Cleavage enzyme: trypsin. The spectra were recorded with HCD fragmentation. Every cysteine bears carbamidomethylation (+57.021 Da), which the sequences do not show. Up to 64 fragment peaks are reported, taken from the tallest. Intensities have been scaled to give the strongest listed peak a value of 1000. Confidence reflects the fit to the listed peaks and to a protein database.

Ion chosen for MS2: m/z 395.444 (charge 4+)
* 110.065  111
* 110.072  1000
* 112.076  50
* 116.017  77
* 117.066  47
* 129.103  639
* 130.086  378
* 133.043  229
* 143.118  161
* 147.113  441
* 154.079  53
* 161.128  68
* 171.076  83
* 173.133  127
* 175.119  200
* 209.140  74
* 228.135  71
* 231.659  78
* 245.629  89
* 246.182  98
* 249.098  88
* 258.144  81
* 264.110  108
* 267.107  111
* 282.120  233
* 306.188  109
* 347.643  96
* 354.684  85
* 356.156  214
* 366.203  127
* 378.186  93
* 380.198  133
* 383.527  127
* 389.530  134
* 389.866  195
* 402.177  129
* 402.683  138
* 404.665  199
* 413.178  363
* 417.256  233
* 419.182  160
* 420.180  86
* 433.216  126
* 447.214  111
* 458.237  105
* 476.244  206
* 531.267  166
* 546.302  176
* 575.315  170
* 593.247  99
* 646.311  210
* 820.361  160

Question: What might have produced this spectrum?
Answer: {"SGHHVAGICNENRK": "high"}

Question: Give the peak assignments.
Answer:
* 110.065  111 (none)
* 110.072  1000 (immonium H)
* 112.076  50 (none)
* 116.017  77 (none)
* 117.066  47 (a2)
* 129.103  639 (y1-H2O)
* 130.086  378 (y1-NH3)
* 133.043  229 (immonium C(cam))
* 143.118  161 (none)
* 147.113  441 (y1)
* 154.079  53 (none)
* 161.128  68 (none)
* 171.076  83 (none)
* 173.133  127 (none)
* 175.119  200 (none)
* 209.140  74 (none)
* 228.135  71 (VAG internal)
* 231.659  78 (none)
* 245.629  89 (none)
* 246.182  98 (none)
* 249.098  88 (none)
* 258.144  81 (none)
* 264.110  108 (b3-H2O)
* 267.107  111 (none)
* 282.120  233 (b3)
* 306.188  109 (none)
* 347.643  96 (none)
* 354.684  85 (none)
* 356.156  214 (none)
* 366.203  127 (none)
* 378.186  93 (none)
* 380.198  133 (b8^2+)
* 383.527  127 (none)
* 389.530  134 (none)
* 389.866  195 (none)
* 402.177  129 (y6-NH3^2+)
* 402.683  138 (none)
* 404.665  199 (none)
* 413.178  363 (none)
* 417.256  233 (y3)
* 419.182  160 (b4)
* 420.180  86 (none)
* 433.216  126 (y11^3+)
* 447.214  111 (none)
* 458.237  105 (none)
* 476.244  206 (none)
* 531.267  166 (y9^2+)
* 546.302  176 (y4)
* 575.315  170 (none)
* 593.247  99 (none)
* 646.311  210 (b7)
* 820.361  160 (y6)

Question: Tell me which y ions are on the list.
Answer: y1, y3, y4, y6, y9 and y11.

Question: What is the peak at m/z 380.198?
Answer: Peak at m/z 380.198, assigned b8^2+: the first 8 residues (SGHHVAGI), charge 2+.

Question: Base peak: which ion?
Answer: Peak at m/z 110.072, assigned immonium H: the immonium ion of histidine.